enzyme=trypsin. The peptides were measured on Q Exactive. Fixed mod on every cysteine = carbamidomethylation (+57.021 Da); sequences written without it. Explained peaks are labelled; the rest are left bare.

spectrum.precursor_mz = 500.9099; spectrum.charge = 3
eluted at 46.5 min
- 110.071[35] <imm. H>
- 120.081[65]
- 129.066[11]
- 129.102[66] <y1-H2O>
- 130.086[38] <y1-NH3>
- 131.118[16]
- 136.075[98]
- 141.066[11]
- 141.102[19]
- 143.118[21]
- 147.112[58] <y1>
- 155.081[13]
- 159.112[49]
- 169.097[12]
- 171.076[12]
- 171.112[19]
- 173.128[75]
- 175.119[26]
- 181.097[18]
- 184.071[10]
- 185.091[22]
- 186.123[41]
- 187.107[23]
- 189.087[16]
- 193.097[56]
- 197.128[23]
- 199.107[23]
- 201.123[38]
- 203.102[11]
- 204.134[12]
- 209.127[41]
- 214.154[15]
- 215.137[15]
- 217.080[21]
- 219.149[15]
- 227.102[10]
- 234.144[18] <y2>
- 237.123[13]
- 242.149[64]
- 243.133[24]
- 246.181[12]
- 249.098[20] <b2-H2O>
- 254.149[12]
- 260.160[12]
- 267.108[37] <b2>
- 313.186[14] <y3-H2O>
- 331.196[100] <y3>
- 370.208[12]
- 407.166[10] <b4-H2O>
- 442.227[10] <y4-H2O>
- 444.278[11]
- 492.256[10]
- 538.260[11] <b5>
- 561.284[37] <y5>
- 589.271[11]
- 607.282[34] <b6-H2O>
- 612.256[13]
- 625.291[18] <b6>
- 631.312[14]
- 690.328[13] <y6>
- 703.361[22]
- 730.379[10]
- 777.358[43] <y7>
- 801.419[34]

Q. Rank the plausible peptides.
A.
- EHTGISVSETEPSK	near certain, 99%

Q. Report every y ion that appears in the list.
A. y1, y2, y3, y5, y6 and y7.